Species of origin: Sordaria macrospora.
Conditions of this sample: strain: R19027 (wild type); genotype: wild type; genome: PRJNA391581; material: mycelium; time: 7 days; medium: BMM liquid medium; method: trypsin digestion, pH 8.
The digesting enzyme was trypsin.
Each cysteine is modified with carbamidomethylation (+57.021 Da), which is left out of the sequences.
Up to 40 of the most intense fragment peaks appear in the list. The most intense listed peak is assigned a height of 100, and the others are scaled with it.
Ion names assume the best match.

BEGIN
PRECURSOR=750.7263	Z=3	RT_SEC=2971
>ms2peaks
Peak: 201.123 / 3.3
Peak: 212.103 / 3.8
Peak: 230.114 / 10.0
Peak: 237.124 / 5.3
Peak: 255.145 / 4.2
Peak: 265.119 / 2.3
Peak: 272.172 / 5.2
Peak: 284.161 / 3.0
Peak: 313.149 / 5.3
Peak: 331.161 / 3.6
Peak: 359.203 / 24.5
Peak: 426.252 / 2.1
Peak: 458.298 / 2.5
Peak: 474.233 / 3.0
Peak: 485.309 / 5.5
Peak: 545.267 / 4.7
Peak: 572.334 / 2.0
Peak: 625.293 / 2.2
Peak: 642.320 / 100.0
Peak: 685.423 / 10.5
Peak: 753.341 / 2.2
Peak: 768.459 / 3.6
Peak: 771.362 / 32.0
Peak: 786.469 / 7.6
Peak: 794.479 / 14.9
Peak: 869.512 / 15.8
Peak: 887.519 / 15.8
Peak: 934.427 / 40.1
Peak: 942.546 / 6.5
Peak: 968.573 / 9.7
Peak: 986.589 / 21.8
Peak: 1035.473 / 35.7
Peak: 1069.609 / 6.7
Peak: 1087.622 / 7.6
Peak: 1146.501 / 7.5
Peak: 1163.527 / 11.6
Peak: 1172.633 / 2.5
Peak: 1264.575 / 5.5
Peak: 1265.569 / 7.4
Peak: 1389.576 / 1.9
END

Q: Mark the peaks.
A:
mz,ion
201.123,internal SI
212.103,internal TQ-H2O
230.114,internal TQ
237.124,internal TY-CO
255.145,b(3)-H2O
265.119,internal TY
272.172,y(2)
313.149,y(6)-NH3²⁺
331.161,internal TQT
359.203,y(3)
474.233,y(4)
485.309,b(5)
545.267,y(5)
572.334,b(6)
625.293,y(6)-NH3
642.320,y(6)
685.423,b(7)
753.341,y(7)-H2O
768.459,b(8)-H2O
771.362,y(7)
786.469,b(8)
869.512,b(9)-H2O
887.519,b(9)
934.427,y(8)
968.573,b(10)-H2O
986.589,b(10)
1035.473,y(9)
1069.609,b(11)-H2O
1087.622,b(11)
1146.501,y(10)-NH3
1163.527,y(10)
1264.575,y(11)
1265.569,y(11) isotope

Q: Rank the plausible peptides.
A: KGSIVSITTVTQTYEPADSPR
P(correct): 0.99